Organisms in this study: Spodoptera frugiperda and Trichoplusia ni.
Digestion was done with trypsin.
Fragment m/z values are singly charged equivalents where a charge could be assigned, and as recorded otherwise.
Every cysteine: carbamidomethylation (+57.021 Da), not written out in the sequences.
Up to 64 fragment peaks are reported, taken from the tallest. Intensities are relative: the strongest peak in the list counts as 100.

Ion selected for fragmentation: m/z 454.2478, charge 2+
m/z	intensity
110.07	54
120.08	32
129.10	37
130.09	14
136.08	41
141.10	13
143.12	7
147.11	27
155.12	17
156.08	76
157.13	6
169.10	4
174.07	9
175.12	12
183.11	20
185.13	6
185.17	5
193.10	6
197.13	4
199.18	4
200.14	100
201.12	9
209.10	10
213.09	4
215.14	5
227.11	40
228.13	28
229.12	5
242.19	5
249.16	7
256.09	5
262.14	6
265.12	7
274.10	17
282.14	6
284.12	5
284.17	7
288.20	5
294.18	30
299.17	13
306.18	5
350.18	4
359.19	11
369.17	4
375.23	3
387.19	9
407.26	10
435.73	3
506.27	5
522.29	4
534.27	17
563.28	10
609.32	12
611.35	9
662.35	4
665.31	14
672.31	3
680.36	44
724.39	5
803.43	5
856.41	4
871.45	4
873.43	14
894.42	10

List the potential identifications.
NIASDIFK (firm)

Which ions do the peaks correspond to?
immonium F at 120.08, y1-H2O at 129.10, y1-NH3 at 130.09, y1 at 147.11, a2 at 200.14, b2 at 228.13, int. ASD-H2O at 256.09, int. ASD at 274.10, b3-NH3 at 282.14, y2 at 294.18, b3 at 299.17, int. IASD at 387.19, y3 at 407.26, y4 at 522.29, y5 at 609.32, y6-H2O at 662.35, y6 at 680.36

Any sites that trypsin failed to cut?
Count: 0.

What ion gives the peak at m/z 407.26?
The signal at m/z 407.26 is annotated y3: the last 3 residues (IFK), charge 1+.

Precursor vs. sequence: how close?
Compared with the calculated m/z (454.2478), the error amounts to 0.0 ppm.

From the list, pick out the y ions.
y1, y2, y3, y4, y5 and y6.